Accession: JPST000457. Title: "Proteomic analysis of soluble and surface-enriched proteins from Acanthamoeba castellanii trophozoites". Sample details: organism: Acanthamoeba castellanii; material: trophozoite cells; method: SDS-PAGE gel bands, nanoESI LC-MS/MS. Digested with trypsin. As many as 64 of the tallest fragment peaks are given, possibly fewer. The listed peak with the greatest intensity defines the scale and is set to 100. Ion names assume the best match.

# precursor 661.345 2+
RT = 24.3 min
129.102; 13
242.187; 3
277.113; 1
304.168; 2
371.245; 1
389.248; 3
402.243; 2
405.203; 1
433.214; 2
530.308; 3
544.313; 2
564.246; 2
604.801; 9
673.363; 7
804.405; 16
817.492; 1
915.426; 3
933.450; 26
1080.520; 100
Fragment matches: y3 = 402.24; y4 = 530.31; y5 = 673.36; y6 = 804.41; y7 = 933.45; y8 = 1080.52; y9 2+ = 604.80; b2 = 242.19; b3 = 389.25; y7-H2O = 915.43; b3-H2O = 371.25
Rank 1: IKFEME[Methyl]QNLR [90%]
Modified residues: methylation on E6
Molecular formula: C58H96N16O17S
Monoisotopic mass: 1320.6860 Da
Bonds covered: 7 of 9
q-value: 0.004